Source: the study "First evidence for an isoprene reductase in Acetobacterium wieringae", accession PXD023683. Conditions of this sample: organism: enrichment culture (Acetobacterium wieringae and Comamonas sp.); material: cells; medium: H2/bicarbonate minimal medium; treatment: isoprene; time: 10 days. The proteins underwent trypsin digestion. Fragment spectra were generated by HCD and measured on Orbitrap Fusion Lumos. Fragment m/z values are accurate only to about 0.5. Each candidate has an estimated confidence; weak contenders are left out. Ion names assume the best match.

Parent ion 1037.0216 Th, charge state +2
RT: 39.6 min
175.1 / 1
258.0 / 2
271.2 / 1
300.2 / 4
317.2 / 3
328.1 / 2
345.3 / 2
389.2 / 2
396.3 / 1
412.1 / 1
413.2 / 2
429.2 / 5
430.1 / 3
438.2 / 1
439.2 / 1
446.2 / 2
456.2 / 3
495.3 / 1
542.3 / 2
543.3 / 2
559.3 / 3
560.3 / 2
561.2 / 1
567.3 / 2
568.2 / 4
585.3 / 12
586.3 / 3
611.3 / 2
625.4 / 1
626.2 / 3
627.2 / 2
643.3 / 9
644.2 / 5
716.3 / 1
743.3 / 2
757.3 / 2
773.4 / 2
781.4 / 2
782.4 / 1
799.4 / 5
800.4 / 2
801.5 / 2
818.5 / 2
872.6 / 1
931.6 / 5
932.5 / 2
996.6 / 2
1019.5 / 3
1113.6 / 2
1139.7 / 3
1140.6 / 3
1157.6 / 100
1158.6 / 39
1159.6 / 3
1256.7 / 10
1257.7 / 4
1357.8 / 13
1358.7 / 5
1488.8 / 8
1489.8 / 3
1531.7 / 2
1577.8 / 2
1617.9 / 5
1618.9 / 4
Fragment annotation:
175.1,y1
271.2,b2
317.2,y3
328.1,b3
429.2,y4-17
456.2,b4
542.3,y5-17
559.3,y5
567.3,b5-18
568.2,b5-17
585.3,b5
586.3,b5 isotope
716.3,b6
799.4,b7-18
931.6,y9
932.5,y9 isotope
1139.7,y11-18
1157.6,y11
1158.6,y11 isotope
1256.7,y12
1257.7,y12 isotope
1357.8,y13
1358.7,y13 isotope
1488.8,y14
1489.8,y14 isotope
1617.9,y15
1618.9,y15 isotope
Top hit: (+43.01)-INGQEMTVPEGTTILEAAR [more likely than not, 80%]
Precursor neutral mass: 2072.029 Da